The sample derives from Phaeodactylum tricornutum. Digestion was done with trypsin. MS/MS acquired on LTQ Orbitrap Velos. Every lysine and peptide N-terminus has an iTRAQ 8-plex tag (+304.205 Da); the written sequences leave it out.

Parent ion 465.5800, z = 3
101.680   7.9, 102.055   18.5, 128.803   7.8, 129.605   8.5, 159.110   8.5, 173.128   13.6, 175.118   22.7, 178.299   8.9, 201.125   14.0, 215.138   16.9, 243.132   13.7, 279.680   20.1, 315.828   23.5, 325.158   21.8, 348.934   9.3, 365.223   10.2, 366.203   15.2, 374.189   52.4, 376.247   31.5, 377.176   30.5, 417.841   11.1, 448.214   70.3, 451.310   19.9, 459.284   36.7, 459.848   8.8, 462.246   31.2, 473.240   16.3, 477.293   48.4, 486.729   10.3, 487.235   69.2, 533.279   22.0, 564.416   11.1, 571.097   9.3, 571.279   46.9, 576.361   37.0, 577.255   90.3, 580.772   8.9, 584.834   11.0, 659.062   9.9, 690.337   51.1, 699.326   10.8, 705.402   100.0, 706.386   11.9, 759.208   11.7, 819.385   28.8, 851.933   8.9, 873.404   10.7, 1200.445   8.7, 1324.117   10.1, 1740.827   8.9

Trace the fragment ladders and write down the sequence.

With a charge of 3+, the precursor at m/z 465.5800 amounts to 1393.718 Da as a neutral molecule.

y series, read from the C-terminus, starting from water plus a proton (19.018):
y1 175.118: +156.100 = R
y3 377.176: +202.058 = a gap consistent with A + M, or C + V, or D + S
y4 448.214: +71.038 = A
y5 577.255: +129.041 = E
y6 690.337: +113.082 = L/I
y7 819.385: +129.048 = E
MH+ exceeds the last y ion by 575.34, corresponding to a gap consistent with D + R, after taking off the terminal +304.21

b series, read from the N-terminus, starting from a proton (1.007):
b1 376.247: +375.240 = A with the terminal +304.21
b2 477.293: +101.046 = T
b3 576.361: +99.068 = V
b4 705.402: +129.041 = E

Together the steps give ATVELEA<202.058>R, with each open stretch written as its mass. I and L are not distinguished.

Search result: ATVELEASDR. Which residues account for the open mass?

SD accounts for the 202.058 gap (calc. 202.059).
Whole peptide: calculated 1393.736 Da, measured 1393.718.

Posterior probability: 90%
Marked peaks: 102.055 [E immonium] | 175.118 [y1] | 215.138 [EL-CO internal] | 243.132 [EL internal] | 376.247 [b1] | 377.176 [y3] | 448.214 [y4] | 459.284 [b2-H2O] | 477.293 [b2] | 576.361 [b3] | 577.255 [y5] | 690.337 [y6] | 705.402 [b4] | 819.385 [y7]